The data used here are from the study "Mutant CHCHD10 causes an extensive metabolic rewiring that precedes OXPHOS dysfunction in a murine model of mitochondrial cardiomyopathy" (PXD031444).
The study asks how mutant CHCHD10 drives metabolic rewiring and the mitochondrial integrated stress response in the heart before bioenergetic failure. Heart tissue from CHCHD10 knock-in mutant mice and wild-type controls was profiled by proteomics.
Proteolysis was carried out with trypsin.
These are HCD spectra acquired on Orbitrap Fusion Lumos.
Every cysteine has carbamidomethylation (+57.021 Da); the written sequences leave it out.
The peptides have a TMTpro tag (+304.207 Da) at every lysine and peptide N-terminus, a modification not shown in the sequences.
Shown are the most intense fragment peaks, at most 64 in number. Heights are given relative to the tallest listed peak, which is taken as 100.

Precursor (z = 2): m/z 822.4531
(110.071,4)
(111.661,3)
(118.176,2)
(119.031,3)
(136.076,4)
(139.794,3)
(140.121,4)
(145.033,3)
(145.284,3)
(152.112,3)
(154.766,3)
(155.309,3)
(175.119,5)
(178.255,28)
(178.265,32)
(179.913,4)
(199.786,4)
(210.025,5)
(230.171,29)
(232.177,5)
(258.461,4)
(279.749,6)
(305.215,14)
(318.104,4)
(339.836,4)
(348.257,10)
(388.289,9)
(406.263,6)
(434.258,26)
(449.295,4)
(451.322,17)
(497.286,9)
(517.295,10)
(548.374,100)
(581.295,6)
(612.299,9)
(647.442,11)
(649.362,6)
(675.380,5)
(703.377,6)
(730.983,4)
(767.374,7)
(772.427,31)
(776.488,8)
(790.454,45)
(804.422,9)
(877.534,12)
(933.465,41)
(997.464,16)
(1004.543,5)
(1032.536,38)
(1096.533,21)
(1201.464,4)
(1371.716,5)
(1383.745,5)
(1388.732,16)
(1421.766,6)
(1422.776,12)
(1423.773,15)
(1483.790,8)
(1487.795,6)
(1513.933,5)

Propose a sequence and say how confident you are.
EM(+15.99)WTEVPK (99%)

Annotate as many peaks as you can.
305.22 tag ion, 406.26 a1+, 434.26 b1+, 451.32 y1+, 517.30 b2-CH4SO+, 548.37 y2+, 581.30 b2+, 647.44 y3+, 703.38 b3-CH4SO+, 767.37 b3+, 776.49 y4+, 790.45 precursor-CH4SO++, 804.42 b4-CH4SO+, 877.53 y5+, 933.47 b5-CH4SO+, 997.46 b5+, 1032.54 b6-CH4SO+, 1096.53 b6+

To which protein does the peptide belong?
Small nuclear ribonucleoprotein Sm D2 (Snrpd2, P62317), residues 72 to 79.

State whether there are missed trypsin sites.
Missed cleavages: none.

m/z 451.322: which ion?
m/z 451.322 represents y1+, namely the last residue (K), charge 1+.

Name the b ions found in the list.
b1, b2, b3, b5 and b6.